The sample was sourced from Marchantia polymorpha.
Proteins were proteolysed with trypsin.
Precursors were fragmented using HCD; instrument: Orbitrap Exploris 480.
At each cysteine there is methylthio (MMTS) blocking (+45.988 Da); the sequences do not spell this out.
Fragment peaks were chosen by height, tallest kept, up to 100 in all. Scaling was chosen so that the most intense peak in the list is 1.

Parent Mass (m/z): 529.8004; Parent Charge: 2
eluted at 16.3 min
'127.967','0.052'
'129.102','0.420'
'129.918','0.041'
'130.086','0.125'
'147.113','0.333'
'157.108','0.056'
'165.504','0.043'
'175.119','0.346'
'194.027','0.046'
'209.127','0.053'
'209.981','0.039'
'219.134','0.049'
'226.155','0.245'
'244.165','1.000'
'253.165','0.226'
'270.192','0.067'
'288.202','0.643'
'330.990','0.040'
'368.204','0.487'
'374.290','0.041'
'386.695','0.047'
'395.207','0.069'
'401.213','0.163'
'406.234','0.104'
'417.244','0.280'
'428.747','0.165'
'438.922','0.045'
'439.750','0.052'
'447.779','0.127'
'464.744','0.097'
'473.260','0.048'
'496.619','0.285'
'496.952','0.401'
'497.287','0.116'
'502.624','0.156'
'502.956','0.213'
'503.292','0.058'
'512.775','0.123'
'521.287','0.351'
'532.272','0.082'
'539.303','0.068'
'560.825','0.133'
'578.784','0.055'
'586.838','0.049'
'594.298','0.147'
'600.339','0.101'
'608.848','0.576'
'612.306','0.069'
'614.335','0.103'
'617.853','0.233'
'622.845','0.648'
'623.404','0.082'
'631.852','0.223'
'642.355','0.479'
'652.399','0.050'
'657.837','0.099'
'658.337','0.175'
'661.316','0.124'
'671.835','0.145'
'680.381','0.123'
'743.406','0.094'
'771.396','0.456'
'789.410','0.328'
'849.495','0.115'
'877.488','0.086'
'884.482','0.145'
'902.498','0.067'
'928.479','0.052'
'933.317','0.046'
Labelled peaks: 175.119 is y1, 288.202 is y2, 417.244 is y3, 532.272 is y4, 661.316 is y5, 789.410 is y6, 395.207 is y6^2, 473.260 is y7^2, 270.192 is b2, 642.355 is b5, 771.396 is b6, 884.482 is b7, 157.108 is y1-H2O, 386.695 is y6-NH3^2, 928.479 is y7-NH3, 464.744 is y7-NH3^2, 253.165 is b2-NH3, 743.406 is a6, 521.287 is precursor-NH3^2
Suggested sequence: LRKEDELR (prob. 0.99)
PTMs: none; Monoisotopic mass: 1057.5880 Da; Share of listed intensity explained: 32%; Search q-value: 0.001; From protein: dynamin GTPase (AXG93_1838s1110, A0A176WGT2); Location: 508-515